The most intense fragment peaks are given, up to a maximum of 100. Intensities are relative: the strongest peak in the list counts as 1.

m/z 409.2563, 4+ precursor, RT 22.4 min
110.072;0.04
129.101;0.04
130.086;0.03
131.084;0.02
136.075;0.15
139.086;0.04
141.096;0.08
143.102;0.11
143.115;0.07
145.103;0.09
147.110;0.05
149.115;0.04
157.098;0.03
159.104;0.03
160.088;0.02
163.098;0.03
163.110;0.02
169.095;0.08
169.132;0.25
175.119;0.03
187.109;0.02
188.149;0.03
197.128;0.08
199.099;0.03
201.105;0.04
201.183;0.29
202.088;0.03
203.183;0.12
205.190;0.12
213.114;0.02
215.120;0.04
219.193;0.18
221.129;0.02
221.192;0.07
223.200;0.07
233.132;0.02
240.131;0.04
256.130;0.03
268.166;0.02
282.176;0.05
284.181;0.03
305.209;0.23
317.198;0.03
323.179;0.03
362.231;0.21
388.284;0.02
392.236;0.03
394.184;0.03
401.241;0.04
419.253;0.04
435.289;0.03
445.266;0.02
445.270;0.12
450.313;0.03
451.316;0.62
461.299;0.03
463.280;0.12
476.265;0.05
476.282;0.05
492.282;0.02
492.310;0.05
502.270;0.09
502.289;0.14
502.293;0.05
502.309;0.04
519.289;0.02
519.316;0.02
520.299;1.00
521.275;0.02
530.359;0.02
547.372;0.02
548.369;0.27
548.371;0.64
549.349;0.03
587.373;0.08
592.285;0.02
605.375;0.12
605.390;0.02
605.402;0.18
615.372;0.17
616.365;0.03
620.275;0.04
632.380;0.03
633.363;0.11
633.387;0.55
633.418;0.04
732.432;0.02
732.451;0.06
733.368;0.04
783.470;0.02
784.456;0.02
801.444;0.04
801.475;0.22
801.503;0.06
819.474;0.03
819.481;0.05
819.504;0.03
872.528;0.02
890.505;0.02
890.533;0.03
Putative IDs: {"[+304.2054]-GTGIVSAPVPK[+304.2054]": "99%"}
Modified residues: an iTRAQ 8-plex tag on the N-terminus and an iTRAQ 8-plex tag on K11; Chemical formula: C60[13C]14H128N18[15N]2O20; Monoisotopic mass: 1633.0024 Da; Error: -3.9 ppm; Intensity explained: 53%; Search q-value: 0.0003; Organism: Felis catus; Measured neutral mass: 1632.996 Da; Residues the ladder does not order: P8-V9
Peak annotations: internal AP = 169.095 | internal PV-CO = 169.132 | internal PV = 197.128 | internal SAP = 256.130 | internal APV = 268.166 | intact tag = 305.209 | b(1) = 362.231 | a(2) = 435.289 | b(2)-H2O = 445.270 | y(1) = 451.316 | b(2) = 463.280 | a(3) = 492.310 | b(3)-H2O = 502.293 | b(3) = 520.299 | y(2)-H2O = 530.359 | y(2) = 548.371 | y(8)-NH3²⁺ = 549.349 | a(4) = 605.390 | b(4)-H2O = 615.372 | b(4) = 633.387 | b(5) = 732.451 | b(6)-H2O = 801.475 | b(6) = 819.481 | b(7) = 890.533

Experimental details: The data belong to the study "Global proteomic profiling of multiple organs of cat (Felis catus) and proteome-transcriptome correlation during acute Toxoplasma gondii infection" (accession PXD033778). Species: Felis catus. enzyme=trypsin. Acquisition was done on TripleTOF 5600.